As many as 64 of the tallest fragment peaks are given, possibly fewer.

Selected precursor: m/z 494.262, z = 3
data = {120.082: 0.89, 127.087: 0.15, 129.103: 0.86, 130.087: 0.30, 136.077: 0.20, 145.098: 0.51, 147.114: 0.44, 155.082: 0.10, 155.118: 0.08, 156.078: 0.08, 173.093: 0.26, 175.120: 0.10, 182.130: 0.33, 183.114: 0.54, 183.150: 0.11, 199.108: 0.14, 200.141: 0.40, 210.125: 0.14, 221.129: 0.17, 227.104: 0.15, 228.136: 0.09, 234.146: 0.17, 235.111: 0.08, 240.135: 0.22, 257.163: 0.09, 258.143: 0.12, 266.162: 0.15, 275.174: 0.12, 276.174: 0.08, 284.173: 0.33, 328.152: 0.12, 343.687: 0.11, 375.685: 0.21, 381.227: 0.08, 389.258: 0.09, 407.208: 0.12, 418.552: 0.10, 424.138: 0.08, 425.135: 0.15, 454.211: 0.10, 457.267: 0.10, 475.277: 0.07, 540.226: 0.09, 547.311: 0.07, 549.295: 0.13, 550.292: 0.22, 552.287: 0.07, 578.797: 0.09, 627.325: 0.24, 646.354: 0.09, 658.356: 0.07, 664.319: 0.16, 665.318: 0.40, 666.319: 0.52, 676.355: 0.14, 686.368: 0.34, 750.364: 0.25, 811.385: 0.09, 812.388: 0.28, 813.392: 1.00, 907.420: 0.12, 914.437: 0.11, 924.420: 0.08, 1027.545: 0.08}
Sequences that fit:
  QVPETLHEEALSK (99%)
Modified residues: none | Formula: C64H105N17O23 | Matched intensity: 24% | Cleavages seen: 8 of 12 | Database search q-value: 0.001 | Residues whose order the peaks leave open: Q1-V2, T5-L6, E9-L11
Fragment assignments: 147.114 y1; 234.146 y2; 547.311 y5; 676.355 y6; 407.208 y7++; 1027.545 y9; 578.797 y10++; 627.325 y11++; 418.552 y11+++; 228.136 b2; 129.103 y1-H2O; 130.087 y1-NH3; 210.125 b2-H2O; 200.141 a2

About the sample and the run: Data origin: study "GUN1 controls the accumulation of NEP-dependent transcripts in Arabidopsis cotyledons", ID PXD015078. The sample originates from Arabidopsis thaliana. Sample conditions: strain: Col-0; genotype: wild type; material: seedlings (cotyledons); treatment: lincomycin; time: 6 days after sowing; extract: soluble protein fraction. The digestion used trypsin. Spectrometer: Q Exactive.